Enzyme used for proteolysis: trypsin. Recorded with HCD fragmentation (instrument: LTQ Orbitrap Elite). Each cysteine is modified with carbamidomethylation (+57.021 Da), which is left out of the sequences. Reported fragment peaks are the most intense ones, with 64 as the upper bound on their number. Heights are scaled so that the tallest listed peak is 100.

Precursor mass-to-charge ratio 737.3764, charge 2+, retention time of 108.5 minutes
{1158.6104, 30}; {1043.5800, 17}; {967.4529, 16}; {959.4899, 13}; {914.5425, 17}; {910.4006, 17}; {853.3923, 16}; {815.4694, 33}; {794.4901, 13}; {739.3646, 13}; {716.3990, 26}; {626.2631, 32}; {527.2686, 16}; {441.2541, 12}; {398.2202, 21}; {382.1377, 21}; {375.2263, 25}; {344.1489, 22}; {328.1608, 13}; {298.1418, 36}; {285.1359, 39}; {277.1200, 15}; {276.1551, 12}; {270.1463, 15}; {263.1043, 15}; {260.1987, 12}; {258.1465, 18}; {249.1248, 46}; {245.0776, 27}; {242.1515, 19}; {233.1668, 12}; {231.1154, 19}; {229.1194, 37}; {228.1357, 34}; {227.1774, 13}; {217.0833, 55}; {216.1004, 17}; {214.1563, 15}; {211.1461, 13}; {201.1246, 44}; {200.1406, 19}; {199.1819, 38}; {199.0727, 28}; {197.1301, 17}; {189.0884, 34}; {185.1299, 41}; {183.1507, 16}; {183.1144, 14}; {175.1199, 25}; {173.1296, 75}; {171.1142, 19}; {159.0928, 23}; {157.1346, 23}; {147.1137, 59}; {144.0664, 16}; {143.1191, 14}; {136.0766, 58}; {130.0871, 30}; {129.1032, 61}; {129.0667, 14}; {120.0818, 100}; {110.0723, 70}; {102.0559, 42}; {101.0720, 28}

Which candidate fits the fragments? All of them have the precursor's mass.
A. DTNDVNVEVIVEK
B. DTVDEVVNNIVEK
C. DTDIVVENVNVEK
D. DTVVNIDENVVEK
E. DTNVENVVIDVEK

Answer: B
Matched b and y ions by option: 4 for A, 9 for B, 4 for C, 5 for D and 4 for E.

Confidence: very strong, 99%
Annotated peaks: 102.0559 = immonium E; 129.1032 = y1-18; 130.0871 = y1-17; 147.1137 = y1; 189.0884 = a2; 199.0727 = b2-18; 217.0833 = b2; 258.1465 = y2-18; 276.1551 = y2; 298.1418 = b3-18; 328.1608 = internal-VNN; 344.1489 = internal-VDE; 375.2263 = y3; 716.3990 = y6; 815.4694 = y7; 914.5425 = y8; 1043.5800 = y9; 1158.6104 = y10